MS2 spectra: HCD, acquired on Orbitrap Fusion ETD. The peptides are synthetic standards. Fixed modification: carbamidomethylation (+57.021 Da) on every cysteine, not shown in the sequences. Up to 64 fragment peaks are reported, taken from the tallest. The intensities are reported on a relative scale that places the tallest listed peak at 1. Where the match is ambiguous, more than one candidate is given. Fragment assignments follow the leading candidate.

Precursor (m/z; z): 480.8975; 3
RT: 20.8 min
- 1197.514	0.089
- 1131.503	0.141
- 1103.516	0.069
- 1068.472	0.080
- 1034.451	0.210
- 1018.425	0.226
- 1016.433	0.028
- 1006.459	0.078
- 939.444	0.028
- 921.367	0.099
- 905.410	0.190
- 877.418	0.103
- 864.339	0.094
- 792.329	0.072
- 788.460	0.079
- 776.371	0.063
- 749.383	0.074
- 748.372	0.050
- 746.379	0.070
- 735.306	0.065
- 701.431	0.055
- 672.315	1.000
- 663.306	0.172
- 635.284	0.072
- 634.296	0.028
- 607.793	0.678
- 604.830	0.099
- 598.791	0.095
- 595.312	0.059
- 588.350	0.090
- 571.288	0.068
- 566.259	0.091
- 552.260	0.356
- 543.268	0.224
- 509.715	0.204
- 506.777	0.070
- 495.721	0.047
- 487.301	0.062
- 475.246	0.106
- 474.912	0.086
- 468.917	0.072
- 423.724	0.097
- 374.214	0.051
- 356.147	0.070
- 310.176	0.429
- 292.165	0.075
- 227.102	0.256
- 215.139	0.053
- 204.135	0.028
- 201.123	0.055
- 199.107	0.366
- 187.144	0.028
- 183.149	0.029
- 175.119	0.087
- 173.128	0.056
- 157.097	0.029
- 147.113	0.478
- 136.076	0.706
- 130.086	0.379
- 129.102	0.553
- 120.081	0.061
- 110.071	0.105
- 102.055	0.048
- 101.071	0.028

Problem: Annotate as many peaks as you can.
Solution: 672.315 y11^2; 136.076 imm. Y; 607.793 y10^2; 129.102 y1-H2O; 147.113 y1; 310.176 y2; 130.086 y1-NH3; 199.107 a2; 227.102 b2; 1018.425 b9; 543.268 y9^2; 509.715 b9^2; 663.306 y11-H2O^2; 1131.503 b10; 598.791 y10-H2O^2; 566.259 b10^2; 292.165 y2-H2O; 356.147 b3; 1103.516 a10; 595.312 y5; 102.055 imm. E

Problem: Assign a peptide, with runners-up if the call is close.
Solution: PEEGNRYDGIYK (confidence 0.99)

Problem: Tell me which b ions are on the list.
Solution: b2, b3, b9 and b10.